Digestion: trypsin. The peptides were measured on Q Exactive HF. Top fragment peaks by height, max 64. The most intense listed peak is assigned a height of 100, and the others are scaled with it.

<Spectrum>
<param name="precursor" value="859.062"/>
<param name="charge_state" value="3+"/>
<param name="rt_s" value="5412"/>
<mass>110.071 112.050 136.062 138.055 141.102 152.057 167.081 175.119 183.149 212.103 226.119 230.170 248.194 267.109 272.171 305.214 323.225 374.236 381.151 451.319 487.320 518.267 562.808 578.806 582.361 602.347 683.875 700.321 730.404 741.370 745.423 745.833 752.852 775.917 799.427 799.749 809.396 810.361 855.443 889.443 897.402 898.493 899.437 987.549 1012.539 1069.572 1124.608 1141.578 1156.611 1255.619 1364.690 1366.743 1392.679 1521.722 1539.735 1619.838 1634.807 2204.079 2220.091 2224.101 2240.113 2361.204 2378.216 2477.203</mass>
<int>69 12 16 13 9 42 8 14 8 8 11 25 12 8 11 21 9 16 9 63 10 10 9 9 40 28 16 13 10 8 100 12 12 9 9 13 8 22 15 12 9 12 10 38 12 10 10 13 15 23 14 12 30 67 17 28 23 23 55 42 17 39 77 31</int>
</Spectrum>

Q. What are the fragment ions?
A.
ion	m/z
y3	745.423
imm. H	110.071
y1	451.319
y2	582.361
y5	987.549
b3-H3PO4	602.347
cleaved tag	305.214
b3	700.321
b11-H3PO4 2+	745.833
y13-H3PO4 2+	889.443
b2-H3PO4	487.320
b5-H3PO4	730.404
y6	1124.608
internal-ENH	381.151
b6-H3PO4	897.402
y6 2+	562.808
y9 2+	741.370

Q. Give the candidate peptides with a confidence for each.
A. (+304.21)-S(+79.97)LDGAS(+79.97)VNENHEIYMK(+304.21) - secure, 99%

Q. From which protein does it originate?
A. Erythrocyte membrane protein band 4.1-like 3 (Epb41l3, A6KF70), residues 446 to 461.

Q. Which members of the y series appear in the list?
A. y1, y2, y3, y5, y6 and y9.

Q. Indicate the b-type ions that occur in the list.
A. b3.

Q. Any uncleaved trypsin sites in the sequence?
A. Missed cleavages: none.